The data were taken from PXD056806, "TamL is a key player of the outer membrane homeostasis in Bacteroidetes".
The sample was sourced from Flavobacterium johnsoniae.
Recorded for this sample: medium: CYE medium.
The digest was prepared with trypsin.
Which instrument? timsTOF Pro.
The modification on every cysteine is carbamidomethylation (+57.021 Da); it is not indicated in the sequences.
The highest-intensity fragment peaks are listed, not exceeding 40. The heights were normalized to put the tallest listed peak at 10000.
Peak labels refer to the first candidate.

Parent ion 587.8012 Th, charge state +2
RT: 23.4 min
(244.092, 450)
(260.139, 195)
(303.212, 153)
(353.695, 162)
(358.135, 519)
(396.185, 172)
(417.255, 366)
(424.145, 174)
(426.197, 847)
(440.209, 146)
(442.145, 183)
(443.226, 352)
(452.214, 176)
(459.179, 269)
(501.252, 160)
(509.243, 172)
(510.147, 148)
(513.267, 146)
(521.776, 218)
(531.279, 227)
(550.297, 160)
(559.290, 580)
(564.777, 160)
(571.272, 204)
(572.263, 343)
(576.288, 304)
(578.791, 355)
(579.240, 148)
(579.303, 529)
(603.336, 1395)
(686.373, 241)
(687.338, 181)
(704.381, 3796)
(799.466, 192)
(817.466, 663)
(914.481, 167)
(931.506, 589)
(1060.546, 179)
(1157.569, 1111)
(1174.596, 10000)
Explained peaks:
mz,ion
303.212,y2
417.255,y3
603.336,y4
704.381,y5
817.466,y6
931.506,y7
1060.546,y8
559.290,y9^2
244.092,b3
358.135,b4
572.263,b6
686.373,y5-H2O
799.466,y6-H2O
914.481,y7-NH3
521.776,y8-H2O^2
578.791,p-H2O^2
1174.596,p
Sequence: GGENITWNRK
Certainty: 99%
PTMs: none | Elemental formula: C50H79N17O16 | Theoretical neutral mass: 1173.5891 Da | Precursor mass error: -1.0 ppm | Matched intensity: 76% | Backbone bonds with an ion: 8 of 9 | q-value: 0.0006 | Species: Flavobacterium johnsoniae | Residues the ladder does not order: R9-K10